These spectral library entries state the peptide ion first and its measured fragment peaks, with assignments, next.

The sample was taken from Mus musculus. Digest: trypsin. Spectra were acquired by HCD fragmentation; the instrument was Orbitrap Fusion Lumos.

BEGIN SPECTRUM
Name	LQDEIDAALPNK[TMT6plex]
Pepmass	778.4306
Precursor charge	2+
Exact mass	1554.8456
(178.20, 5%)
(187.07, 3%) int(DA)
(197.13, 2%)
(208.10, 2%)
(217.08, 2%) int(DE-CO)
(225.12, 4%) b2-NH3+
(226.08, 2%)
(227.07, 3%) int(DE-H2O)
(229.12, 1%) int(ID)
(230.17, 17%) intact tag
(242.15, 11%) b2+
(243.13, 1%) int(EI)
(244.09, 7%) int(QD)
(245.08, 7%) int(DE)
(258.11, 5%) int(DAA)
(300.16, 3%) int(IDA)
(312.16, 1%)
(313.24, 1%)
(330.17, 1%)
(330.27, 1%)
(340.15, 4%) b3-NH3+
(355.13, 2%) int(QDE-H2O)
(356.11, 3%)
(357.18, 10%) b3+
(358.16, 4%) int(DEI)
(371.19, 4%) int(IDAA)
(373.14, 7%) int(QDE)
(376.28, 20%) y1+
(383.19, 1%)
(411.19, 1%)
(423.19, 3%)
(430.24, 2%)
(431.14, 1%)
(441.20, 2%)
(451.18, 2%)
(458.22, 2%) a4+
(468.21, 2%) b4-H2O+
(469.19, 3%) b4-NH3+
(473.19, 2%) int(DEID)
(473.29, 2%) y2-NH3+
(475.34, 3%)
(486.22, 5%) b4+
(490.32, 7%) y2+
(500.30, 1%)
(502.18, 1%)
(512.24, 2%)
(544.23, 2%)
(554.28, 1%)
(569.36, 1%) y3-H2O+
(570.35, 3%) y3-NH3+
(583.24, 1%)
(584.22, 1%)
(587.37, 100%) y3+
(601.25, 1%)
(615.26, 2%)
(700.46, 17%) y4+
(771.49, 8%) y5+
(842.53, 6%) y6+
(843.53, 7%) y6+ M+1
(957.56, 8%) y7+
(958.56, 13%)
(1070.64, 1%) y8+
(1071.64, 4%)
(1315.71, 3%)
END SPECTRUM
Confidence: very high, 99%

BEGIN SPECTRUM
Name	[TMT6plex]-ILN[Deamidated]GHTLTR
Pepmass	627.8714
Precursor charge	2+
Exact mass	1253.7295
(158.09, 3%) y1-NH3+
(173.15, 2%)
(175.12, 20%) y1+
(178.20, 3%)
(178.20, 12%)
(195.09, 4%) int(GH)
(228.10, 3%)
(230.17, 46%) intact tag
(256.09, 5%)
(259.14, 4%) y2-NH3+
(276.17, 5%) y2+
(296.14, 5%) int(GHT)
(315.26, 18%) a1+
(343.25, 22%) b1+
(369.23, 6%)
(376.28, 9%)
(383.23, 12%) b5++
(389.25, 2%) y3+
(410.75, 5%)
(411.16, 2%) int(N[Deamidated]GHT)
(411.74, 5%)
(419.75, 5%)
(424.75, 13%) b6-H2O++
(428.34, 2%) a2+
(433.75, 11%) b6++
(447.31, 5%)
(456.34, 15%) b2+
(467.29, 4%)
(474.35, 8%)
(490.30, 4%) y4+
(499.38, 3%)
(524.25, 3%)
(571.37, 45%) b3+
(576.36, 3%)
(595.83, 3%)
(605.86, 3%)
(610.38, 4%) b4-H2O+
(618.87, 9%) p-H2O++
(640.35, 6%)
(666.37, 4%) y6-H2O+
(667.35, 5%) y6-NH3+
(684.38, 100%) y6+
(737.45, 4%) a5+
(739.42, 3%)
(753.40, 6%)
(765.45, 6%) b5+
(781.39, 4%) y7-H2O+
(782.38, 5%) y7-NH3+
(799.41, 32%) y7+
(822.46, 4%)
(838.50, 2%) a6+
(848.48, 2%) b6-H2O+
(866.49, 3%) b6+
(894.48, 3%) y8-H2O+
(912.49, 22%) y8+
(979.58, 3%) b7+
(1025.57, 8%)
(1079.59, 4%)
(1081.60, 4%)
(1082.60, 6%)
(1096.61, 14%)
(1097.61, 16%)
(1099.62, 17%)
(1100.62, 19%)
END SPECTRUM
Confidence: very high, 99%

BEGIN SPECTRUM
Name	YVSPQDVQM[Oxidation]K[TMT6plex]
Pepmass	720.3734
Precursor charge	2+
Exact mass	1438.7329
(136.08, 57%) imm(Y)
(157.10, 18%)
(178.20, 39%)
(178.21, 9%)
(185.09, 12%)
(187.11, 6%)
(198.12, 12%)
(226.12, 42%)
(230.17, 38%) intact tag
(235.14, 78%) a2+
(244.09, 12%)
(263.14, 27%) b2+
(273.21, 5%)
(295.14, 9%) int(SPQ-H2O)
(313.15, 8%) int(SPQ)
(317.18, 7%)
(324.12, 6%)
(341.15, 61%) int(PQD)
(350.17, 7%) b3+
(376.28, 73%) y1+
(386.69, 6%)
(400.68, 6%)
(410.17, 5%)
(412.22, 15%) int(VSPQ)
(428.18, 37%) int(SPQD)
(440.21, 19%) int(PQDV)
(459.31, 58%) y2-CH4SO+
(473.33, 18%)
(488.26, 9%) y6-H2O++
(496.27, 10%)
(499.25, 8%)
(505.28, 6%)
(513.79, 20%) y7-CH4SO++
(523.31, 43%) y2+
(527.25, 8%)
(528.27, 10%)
(530.35, 13%)
(545.79, 30%) y7++
(568.27, 6%) int(PQDVQ)
(569.36, 8%)
(570.34, 27%)
(587.37, 100%) y3-CH4SO+
(633.35, 16%)
(634.34, 13%) y3-NH3+
(644.39, 13%)
(651.37, 64%) y3+
(686.44, 57%) y4-CH4SO+
(702.34, 6%)
(750.44, 27%) y4+
(784.44, 8%)
(800.36, 12%)
(801.47, 95%) y5-CH4SO+
(865.46, 51%) y5+
(901.41, 6%)
(911.51, 5%)
(912.50, 13%)
(929.40, 10%)
(929.52, 26%) y6-CH4SO+
(993.52, 15%) y6+
(1026.58, 50%) y7-CH4SO+
(1058.45, 8%)
(1090.58, 17%) y7+
(1113.61, 35%) y8-CH4SO+
(1177.61, 8%) y8+
END SPECTRUM
Confidence: very high, 99%

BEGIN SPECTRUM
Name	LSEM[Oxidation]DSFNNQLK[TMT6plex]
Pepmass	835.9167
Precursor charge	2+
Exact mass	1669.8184
(120.08, 5%) imm(F)
(175.12, 5%)
(178.20, 23%)
(178.21, 23%)
(183.11, 6%) b2-H2O+
(195.08, 10%)
(199.07, 10%) int(SE-H2O)
(201.12, 5%) b2+
(213.09, 5%)
(217.08, 11%) int(SE)
(230.17, 57%) intact tag
(245.13, 6%)
(248.07, 9%)
(259.07, 19%)
(262.09, 7%)
(263.07, 16%) int(M[Oxidation]D)
(282.11, 7%)
(283.14, 7%)
(286.10, 5%)
(312.16, 12%) b3-H2O+
(313.24, 5%)
(330.17, 6%) b3+
(364.12, 6%) int(SEM[Oxidation])
(374.10, 16%)
(376.28, 100%) y1+
(386.26, 6%)
(397.13, 6%)
(443.12, 5%)
(461.13, 11%)
(479.14, 5%) int(SEM[Oxidation]D)
(489.36, 66%) y2+
(499.34, 5%)
(544.33, 5%)
(599.41, 6%) y3-H2O+
(600.39, 22%) y3-NH3+
(617.42, 38%) y3+
(645.38, 5%)
(673.33, 11%)
(683.42, 6%)
(688.33, 5%)
(714.43, 12%) y4-NH3+
(726.68, 5%)
(731.46, 36%) y4+
(733.43, 5%)
(763.84, 5%)
(797.38, 6%)
(804.47, 9%)
(828.48, 20%) y5-NH3+
(845.50, 60%) y5+
(856.47, 8%)
(885.50, 12%)
(956.53, 8%)
(975.55, 12%) y6-NH3+
(992.57, 40%) y6+
(1023.48, 9%)
(1062.58, 8%) y7-NH3+
(1079.60, 28%) y7+
(1142.15, 6%)
(1177.61, 13%) y8-NH3+
(1181.55, 7%)
(1194.63, 26%) y8+
(1277.67, 9%) y9-CH4SO+
(1278.60, 21%)
(1345.64, 6%)
END SPECTRUM
Confidence: very high, 99%